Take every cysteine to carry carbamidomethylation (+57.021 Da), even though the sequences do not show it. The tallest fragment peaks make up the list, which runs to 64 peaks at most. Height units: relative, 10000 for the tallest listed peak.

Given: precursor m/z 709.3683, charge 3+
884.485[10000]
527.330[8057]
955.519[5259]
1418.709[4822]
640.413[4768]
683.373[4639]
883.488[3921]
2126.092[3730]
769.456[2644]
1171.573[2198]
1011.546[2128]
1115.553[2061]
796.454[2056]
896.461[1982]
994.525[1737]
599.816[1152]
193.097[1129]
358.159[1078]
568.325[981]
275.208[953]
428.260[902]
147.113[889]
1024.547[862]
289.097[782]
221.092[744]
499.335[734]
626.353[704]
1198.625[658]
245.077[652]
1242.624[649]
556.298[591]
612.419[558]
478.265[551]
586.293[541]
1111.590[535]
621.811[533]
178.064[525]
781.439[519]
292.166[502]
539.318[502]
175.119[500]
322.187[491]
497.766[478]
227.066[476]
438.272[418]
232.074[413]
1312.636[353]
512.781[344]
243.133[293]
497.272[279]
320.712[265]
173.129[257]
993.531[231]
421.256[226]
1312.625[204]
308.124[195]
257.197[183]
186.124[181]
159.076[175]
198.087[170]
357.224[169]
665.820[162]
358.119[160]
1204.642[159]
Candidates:
1) RSLAVIEDACQSLGSTYKK (confident, 99%)
Modified residues: only the fixed ones; Formula: C90H152N26O31S; Error: -0.3 ppm; Bond coverage: 16 of 18; Protein match: Putative PLP-dependent glutamine-scyllo-inositol transaminase (NVIE_023850, A0A060HT36); Position in protein: 149-167; Order not fixed by the main ion series: R1-L3
Annotated peaks: 147.11 y1, 227.07 ED-H2O internal, 232.07 AC internal, 243.13 IE internal, 245.08 ED internal, 257.20 y2-H2O, 275.21 y2, 289.10 CQ internal, 292.17 YK internal, 320.71 b6++, 357.22 b3, 358.16 IED internal, 428.26 b4, 438.27 y3, 478.27 b9++, 497.27 y9-H2O++, 497.77 y9-NH3++, 499.34 a5, 527.33 b5, 539.32 y4, 586.29 y10++, 612.42 a6, 621.81 y11++, 626.35 y5, 640.41 b6, 665.82 b12++, 683.37 y6, 769.46 b7, 796.45 y7, 883.49 y8, 884.49 b8, 955.52 b9, 993.53 y9-H2O, 994.53 y9-NH3, 1011.55 y9, 1115.55 b10, 1171.57 y10, 1242.62 y11, 1312.64 b12-H2O, 2126.09 prec

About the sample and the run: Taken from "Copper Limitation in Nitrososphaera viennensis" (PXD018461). Sample from Nitrososphaera viennensis EN76. The sample: strain: EN76; material: cells; treatment: copper limitation (TETA chelator); time: 13 days; extract: TRIzol protein extract. The digest was prepared with trypsin. Instrument | Q Exactive Plus. Where isotope peaks gave a fragment's charge, it was converted to its singly charged m/z.